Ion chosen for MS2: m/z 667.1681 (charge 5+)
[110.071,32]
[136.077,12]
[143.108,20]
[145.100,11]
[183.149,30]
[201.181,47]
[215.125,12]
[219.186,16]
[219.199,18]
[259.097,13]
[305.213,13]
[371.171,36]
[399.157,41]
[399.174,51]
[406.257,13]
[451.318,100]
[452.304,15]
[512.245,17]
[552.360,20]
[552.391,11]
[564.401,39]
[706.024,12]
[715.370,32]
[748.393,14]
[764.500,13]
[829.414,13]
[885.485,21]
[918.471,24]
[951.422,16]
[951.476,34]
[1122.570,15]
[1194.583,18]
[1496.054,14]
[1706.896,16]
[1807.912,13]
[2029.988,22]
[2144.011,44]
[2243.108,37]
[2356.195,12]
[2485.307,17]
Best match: (itraq8)-TATEEDIRPLFEEHGNVIEVALIK(itraq8) (confidence 90%)
PTMs: an iTRAQ 8-plex tag on the N-terminus and an iTRAQ 8-plex tag on K24 | Formula: C135[13C]14H243N37[15N]2O46 | Monoisotopic mass: 3330.8285 Da | Explained intensity: 41% | Bonds covered: 10 of 23 | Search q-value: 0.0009
Peak identities:
* 451.318 = y1 +K(itraq8)
* 564.401 = y2 +I
* 406.257 = b1 +(itraq8)-T
* 951.476 = b6
* 1706.896 = b12
* 918.471 = b13++ +E
* 2029.988 = b15 +HG
* 715.370 = b16+++ +N
* 2243.108 = b17 +V
* 748.393 = b17+++
* 2356.195 = b18 +I
* 110.071 = H immonium
* 305.213 = intact tag

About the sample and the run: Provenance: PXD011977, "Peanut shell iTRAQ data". Organism: Arachis hypogaea. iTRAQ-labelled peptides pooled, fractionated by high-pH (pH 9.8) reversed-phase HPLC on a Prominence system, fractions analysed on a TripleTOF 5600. Sample conditions: run type: fraction series; material: shell; extract: high-pH reversed-phase peptide fraction; itraq channels: mixed treatment conditions. Proteolysis: trypsin. Spectrometer: TripleTOF 5600.